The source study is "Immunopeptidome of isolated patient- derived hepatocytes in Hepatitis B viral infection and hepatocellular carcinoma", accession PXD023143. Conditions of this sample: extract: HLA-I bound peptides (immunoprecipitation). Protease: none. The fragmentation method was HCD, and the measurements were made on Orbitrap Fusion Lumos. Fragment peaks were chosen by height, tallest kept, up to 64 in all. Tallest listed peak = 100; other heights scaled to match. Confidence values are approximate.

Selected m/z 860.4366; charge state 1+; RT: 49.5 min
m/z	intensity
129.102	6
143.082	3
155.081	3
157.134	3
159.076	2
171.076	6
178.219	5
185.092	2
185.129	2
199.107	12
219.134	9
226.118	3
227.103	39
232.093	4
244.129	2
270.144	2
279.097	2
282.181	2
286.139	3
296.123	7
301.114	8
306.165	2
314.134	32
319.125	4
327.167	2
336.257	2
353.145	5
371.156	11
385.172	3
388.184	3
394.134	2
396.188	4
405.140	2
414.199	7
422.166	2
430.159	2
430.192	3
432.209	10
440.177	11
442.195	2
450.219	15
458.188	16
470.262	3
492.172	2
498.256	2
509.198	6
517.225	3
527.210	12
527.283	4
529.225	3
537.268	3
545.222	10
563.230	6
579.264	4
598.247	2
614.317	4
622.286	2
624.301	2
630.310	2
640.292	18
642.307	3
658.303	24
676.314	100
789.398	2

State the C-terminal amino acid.
L/I (leucine or isoleucine).

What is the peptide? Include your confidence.
ALPESGSSL - very high

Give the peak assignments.
157.134 → a(2)+
185.129 → b(2)+
219.134 → y(2)+
232.093 → int SGS
282.181 → b(3)+
296.123 → int PES-H2O
306.165 → y(3)+
314.134 → int PES
319.125 → int SGSS
371.156 → int PESG
432.209 → y(5)-H2O+
450.219 → y(5)+
458.188 → int PESGS
470.262 → a(5)+
498.256 → b(5)+
537.268 → b(6)-H2O+
545.222 → int PESGSS
579.264 → y(6)+
614.317 → a(7)+
624.301 → b(7)-H2O+
642.307 → b(7)+
658.303 → y(7)-H2O+
676.314 → y(7)+
789.398 → y(8)+

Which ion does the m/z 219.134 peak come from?
m/z 219.134 is identified as y(2)+, representing the last 2 residues (SL), charge 1+.

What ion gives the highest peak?
Identity of m/z 676.314: y(7)+ - the last 7 residues (PESGSSL), charge 1+.

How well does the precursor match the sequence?
The expected m/z is 860.4360, making the error +0.7 ppm.

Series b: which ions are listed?
b2, b3, b5 and b7.